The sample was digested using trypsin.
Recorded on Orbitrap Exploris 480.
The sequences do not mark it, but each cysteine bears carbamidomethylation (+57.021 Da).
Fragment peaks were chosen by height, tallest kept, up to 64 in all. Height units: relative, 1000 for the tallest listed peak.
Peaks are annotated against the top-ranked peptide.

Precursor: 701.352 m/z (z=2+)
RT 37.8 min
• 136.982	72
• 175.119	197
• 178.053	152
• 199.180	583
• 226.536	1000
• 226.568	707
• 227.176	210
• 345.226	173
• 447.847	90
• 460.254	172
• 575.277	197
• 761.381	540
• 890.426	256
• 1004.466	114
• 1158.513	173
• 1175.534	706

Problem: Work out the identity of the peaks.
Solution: 1175.534 is y(11), 199.180 is a(2), 761.381 is y(7), 890.426 is y(8), 227.176 is b(2), 575.277 is y(5), 175.119 is y(1), 345.226 is y(3), 1158.513 is y(11)-NH3, 460.254 is y(4), 1004.466 is y(9)

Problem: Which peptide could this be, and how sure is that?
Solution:
- ILGNNESVDDVAR 99%

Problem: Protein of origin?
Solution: VWFA domain-containing protein (DAEQUDRAFT_761875, A0A165TTK2, Daedalea quercina), residues 264 to 276; it is shared, with other genes numbering 1.